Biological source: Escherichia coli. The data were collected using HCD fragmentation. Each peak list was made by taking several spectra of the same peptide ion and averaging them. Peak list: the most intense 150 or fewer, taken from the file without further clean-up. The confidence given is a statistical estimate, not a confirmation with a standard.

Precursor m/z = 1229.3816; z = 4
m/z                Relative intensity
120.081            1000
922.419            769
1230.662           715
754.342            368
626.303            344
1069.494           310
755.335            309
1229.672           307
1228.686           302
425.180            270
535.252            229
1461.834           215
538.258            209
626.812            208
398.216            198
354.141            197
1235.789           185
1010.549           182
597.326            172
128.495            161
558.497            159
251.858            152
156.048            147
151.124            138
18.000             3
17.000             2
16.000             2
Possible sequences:
1) DTHALSEPAFISVLEVLAAN[+0.9840]GVDVIVQENN[+0.9840]GFTPTPAVSN[+0.9840]AILVHNK	0.30
2) DTHALSEPAFISVLEVLAAN[+0.9840]GVDVIVQEN[+0.9840]N[+0.9840]GFTPTPAVSNAILVHNK	0.10
3) DTHALSEPAFISVLEVLAAN[+0.9840]GVDVIVQEN[+0.9840]NGFTPTPAVSN[+0.9840]AILVHNK	0.05
4) DTHALSEPAFISVLEVLAANGVDVIVQEN[+0.9840]N[+0.9840]GFTPTPAVSN[+0.9840]AILVHNK	0.05
Localization is not certain.
Marked peaks for the first candidate:
ion	m/z
immonium F	120.08
b3	354.14
y3	398.22
b4	425.18
b10(2+)	535.25
b5	538.26
b12-18(2+)	626.30
b12-18(2+) isotope	626.81
b7	754.34
b7 isotope	755.34
b9	922.42
b10	1069.49
y14	1461.83